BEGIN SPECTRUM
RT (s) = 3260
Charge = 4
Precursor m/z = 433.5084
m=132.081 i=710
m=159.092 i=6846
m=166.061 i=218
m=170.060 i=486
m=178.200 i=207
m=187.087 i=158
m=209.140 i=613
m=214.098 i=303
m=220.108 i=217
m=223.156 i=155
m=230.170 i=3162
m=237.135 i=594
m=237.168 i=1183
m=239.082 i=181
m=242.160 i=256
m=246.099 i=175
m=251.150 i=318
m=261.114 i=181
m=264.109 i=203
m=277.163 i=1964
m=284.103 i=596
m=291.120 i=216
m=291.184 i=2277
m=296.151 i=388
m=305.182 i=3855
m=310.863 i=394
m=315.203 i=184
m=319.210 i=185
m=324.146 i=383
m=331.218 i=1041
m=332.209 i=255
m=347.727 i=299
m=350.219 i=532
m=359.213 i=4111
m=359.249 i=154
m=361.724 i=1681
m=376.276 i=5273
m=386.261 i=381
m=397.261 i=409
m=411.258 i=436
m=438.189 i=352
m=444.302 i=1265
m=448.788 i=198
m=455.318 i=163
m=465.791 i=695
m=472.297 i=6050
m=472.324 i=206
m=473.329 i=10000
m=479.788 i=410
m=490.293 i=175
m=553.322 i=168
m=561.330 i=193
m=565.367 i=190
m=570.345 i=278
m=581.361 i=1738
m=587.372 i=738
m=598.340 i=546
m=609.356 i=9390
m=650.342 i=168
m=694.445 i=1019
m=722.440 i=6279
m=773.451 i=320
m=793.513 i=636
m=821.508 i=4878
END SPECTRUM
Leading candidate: (tmt)-ELHLVHWNPK(tmt)
Reliability: near certain
Close rivals: none
Chemical formula: C76[13C]8H129N19[15N]2O18
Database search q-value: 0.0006
Source protein: Carbonic anhydrase 3 (Ca3, P16015)
Measured neutral mass: 1730.004 Da
Cleavage: one end was not made by the enzyme
Residues whose order the peaks leave open: none
Annotated peaks:
- 159.092: imm(W)
- 209.140: internal VH-CO
- 223.156: internal LH-CO
- 230.170: tag ion
- 237.135: internal VH
- 237.168: y(2)++
- 251.150: internal LH
- 296.151: internal HW-CO
- 305.182: b(3)++
- 324.146: internal HW
- 331.218: a(1)
- 350.219: internal HLV
- 359.213: b(1)
- 359.249: y(1)-NH3
- 361.724: b(4)++
- 376.276: y(1)
- 411.258: b(5)++
- 438.189: internal HWN
- 444.302: a(2)
- 455.318: y(2)-H2O
- 472.297: b(2)
- 473.329: y(2)
- 479.788: b(6)++
- 553.322: y(7)-NH3++
- 570.345: y(3)-NH3
- 581.361: a(3)
- 587.372: y(3)
- 609.356: b(3)
- 694.445: a(4)
- 722.440: b(4)
- 773.451: y(4)
- 793.513: a(5)
- 821.508: b(5)

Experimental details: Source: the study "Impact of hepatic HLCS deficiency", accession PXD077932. Material from Mus musculus was analysed. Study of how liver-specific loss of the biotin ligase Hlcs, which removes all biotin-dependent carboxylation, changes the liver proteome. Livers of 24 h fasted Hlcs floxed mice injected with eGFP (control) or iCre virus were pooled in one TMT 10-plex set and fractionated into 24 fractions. Recorded for this sample: run type: fraction series; material: liver; genotype: Hlcs floxed; time: 24 h fasted; tmt mix: eGFP-injected control and iCre-injected Hlcs liver knockout; fraction: 11. Digested with trypsin. Setup: Orbitrap Fusion Lumos, HCD.